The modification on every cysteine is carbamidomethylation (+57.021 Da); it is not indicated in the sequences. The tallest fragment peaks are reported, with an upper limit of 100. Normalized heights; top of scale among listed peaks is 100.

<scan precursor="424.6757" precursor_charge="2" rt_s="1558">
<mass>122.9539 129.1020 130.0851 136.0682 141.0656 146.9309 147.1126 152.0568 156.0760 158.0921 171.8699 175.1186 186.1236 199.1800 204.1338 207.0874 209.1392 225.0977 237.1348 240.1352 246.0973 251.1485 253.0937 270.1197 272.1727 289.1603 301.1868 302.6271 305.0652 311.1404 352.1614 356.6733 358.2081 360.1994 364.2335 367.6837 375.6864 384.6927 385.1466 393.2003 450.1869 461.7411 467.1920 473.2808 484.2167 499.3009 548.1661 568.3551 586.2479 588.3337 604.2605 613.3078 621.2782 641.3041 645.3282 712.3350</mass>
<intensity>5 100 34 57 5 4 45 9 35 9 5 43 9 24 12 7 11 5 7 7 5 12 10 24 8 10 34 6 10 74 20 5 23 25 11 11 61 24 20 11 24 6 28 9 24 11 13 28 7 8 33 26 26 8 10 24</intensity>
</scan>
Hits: {"HS(+79.97)WGPGK": "99%"}
Mass error: -1.1 ppm
Share of listed intensity explained: 38%
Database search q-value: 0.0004
Precursor neutral mass: 847.337 Da
Annotation:
y1-H2O: 129.1020
y1-NH3: 130.0851
y1: 147.1126
y2-H2O: 186.1236
y2: 204.1338
b2-H3PO4: 207.0874
y3: 301.1868
b2: 305.0652
y4: 358.2081
p-H3PO4^2: 375.6864
b4-H3PO4: 450.1869
b4: 548.1661
b6-H3PO4: 604.2605
y6-H3PO4: 613.3078

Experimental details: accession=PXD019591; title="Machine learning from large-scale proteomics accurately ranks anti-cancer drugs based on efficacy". Material from Homo sapiens was analysed. Sample details: material: cancer cell line. The enzyme used for digestion was trypsin. Instrument: Q Exactive Plus.